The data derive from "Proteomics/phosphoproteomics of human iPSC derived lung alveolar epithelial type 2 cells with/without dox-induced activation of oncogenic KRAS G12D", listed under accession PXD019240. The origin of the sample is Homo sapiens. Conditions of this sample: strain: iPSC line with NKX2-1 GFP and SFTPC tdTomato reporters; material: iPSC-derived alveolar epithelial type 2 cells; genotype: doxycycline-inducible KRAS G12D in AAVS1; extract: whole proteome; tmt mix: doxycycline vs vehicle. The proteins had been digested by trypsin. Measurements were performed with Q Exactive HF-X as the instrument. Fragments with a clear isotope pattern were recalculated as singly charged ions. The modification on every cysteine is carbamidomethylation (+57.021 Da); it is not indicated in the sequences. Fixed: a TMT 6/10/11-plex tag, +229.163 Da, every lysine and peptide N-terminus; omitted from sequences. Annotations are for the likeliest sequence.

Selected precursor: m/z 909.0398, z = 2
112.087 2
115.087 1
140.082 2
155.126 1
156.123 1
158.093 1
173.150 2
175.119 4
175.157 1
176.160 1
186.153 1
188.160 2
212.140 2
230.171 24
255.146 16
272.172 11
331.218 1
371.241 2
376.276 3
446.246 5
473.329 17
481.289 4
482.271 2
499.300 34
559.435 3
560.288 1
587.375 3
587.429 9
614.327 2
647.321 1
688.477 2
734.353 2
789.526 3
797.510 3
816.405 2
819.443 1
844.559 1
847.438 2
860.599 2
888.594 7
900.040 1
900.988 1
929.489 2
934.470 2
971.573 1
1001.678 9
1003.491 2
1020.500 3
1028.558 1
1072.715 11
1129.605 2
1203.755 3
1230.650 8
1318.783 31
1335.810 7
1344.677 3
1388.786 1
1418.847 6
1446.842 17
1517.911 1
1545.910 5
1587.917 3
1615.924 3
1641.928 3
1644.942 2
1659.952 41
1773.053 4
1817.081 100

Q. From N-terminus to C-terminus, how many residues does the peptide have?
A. Peptide length = 12 residues.

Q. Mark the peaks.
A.
mz,ion
175.119,y1 +R
272.172,y2 +P
371.241,y3 +V
499.300,y4 +Q
614.327,y5 +D
816.405,y7 +AM
929.489,y8 +L
1028.558,y9 +V
1129.605,y10 +T
1230.650,y11 +T
587.429,b1 +K
688.477,b2 +T
789.526,b3 +T
888.594,b4 +V
1001.678,b5 +L
1072.715,b6 +A
1203.755,b7 +M
1318.783,b8 +D
1446.842,b9 +Q
1545.910,b10 +V
158.093,y1-NH3
255.146,y2-NH3
481.289,y4-H2O
482.271,y4-NH3
559.435,a1
860.599,a4
1418.847,a9
1517.911,a10
900.040,precursor-H2O²⁺
1817.081,precursor
112.087,immonium R-NH3
230.171,tag ion

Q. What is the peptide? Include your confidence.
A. KTTVLAMDQVPR
Conf.: 0.99

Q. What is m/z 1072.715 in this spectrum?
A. m/z 1072.715: b6, the first 6 residues (KTTVLA), charge 1+.